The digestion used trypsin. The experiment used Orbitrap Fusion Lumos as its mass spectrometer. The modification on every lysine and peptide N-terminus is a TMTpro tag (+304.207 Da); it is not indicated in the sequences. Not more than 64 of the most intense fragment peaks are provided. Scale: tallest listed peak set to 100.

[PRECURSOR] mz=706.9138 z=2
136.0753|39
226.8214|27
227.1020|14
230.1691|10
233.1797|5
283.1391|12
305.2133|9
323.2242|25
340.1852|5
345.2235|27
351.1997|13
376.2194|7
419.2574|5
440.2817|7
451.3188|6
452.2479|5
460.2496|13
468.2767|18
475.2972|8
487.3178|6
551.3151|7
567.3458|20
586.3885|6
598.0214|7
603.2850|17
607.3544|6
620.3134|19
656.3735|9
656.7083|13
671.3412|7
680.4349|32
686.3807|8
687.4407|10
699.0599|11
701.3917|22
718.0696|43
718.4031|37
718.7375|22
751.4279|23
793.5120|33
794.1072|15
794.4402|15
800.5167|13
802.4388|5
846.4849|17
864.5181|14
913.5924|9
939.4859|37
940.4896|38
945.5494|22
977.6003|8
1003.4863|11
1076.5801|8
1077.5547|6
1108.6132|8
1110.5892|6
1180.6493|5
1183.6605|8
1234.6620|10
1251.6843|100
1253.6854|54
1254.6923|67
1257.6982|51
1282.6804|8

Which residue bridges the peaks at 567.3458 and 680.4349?
Gap 113.0891: leucine or isoleucine (L/I), residue mass 113.0841.

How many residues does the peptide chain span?
9 residues.

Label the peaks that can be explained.
620.3134: y_5, 846.4849: y_7, 945.5494: y_8, 468.2767: b_1, 567.3458: b_2, 680.4349: b_3, 793.5120: b_4, 603.2850: y_5-NH3, 440.2817: a_1, 136.0753: Y immonium, 305.2133: cleaved tag

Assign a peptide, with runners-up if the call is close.
* YVLLPNAYR - secure
Another precursor seems to contribute: M(+15.99)VVTLIHPIAM(+15.99)DDGLR, 3+, precursor 706.38. Ions: 345.2235: y_3, 460.2496: y_4, 551.3151: b_2, 751.4279: b_4, 864.5181: b_5, 977.6003: b_6, 1003.4863: y_9